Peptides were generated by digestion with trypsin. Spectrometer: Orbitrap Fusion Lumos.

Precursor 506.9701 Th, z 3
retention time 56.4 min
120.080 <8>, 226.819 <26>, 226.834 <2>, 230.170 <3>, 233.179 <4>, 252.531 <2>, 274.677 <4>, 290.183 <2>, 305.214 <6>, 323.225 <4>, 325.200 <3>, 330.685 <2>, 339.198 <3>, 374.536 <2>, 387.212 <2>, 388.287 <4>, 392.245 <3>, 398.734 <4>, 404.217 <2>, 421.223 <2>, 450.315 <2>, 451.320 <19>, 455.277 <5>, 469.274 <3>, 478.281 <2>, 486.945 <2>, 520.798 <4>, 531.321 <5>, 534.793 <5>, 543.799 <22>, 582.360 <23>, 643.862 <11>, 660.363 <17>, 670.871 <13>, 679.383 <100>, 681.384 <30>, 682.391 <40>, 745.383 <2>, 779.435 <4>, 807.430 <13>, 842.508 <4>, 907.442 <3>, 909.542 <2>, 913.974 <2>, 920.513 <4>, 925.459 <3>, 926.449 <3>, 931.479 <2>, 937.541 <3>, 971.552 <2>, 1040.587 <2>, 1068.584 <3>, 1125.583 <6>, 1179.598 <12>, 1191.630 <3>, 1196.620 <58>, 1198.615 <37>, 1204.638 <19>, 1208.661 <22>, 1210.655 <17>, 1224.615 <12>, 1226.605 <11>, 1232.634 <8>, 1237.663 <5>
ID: (+304.21)-SREFLMK(+304.21) (prob. 0.99)
Modified residues: a TMTpro tag on the N-terminus and a TMTpro tag on K7
Chemical formula: C56[13C]14H117N13[15N]4O17S
Explained intensity: 20%
Bonds covered: 5 of 6
Peak labels:
  120.080 immonium F
  274.677 b2 2+
  305.214 cleaved tag
  330.685 b3-NH3 2+
  339.198 b3 2+
  392.245 b1
  404.217 b4-NH3 2+
  451.320 y1
  469.274 b5 2+
  531.321 b2-NH3
  534.793 b6 2+
  582.360 y2
  660.363 b3-NH3
  807.430 b4-NH3
  842.508 y4
  909.542 a5
  920.513 b5-NH3
  937.541 b5
  971.552 y5
  1040.587 a6
  1068.584 b6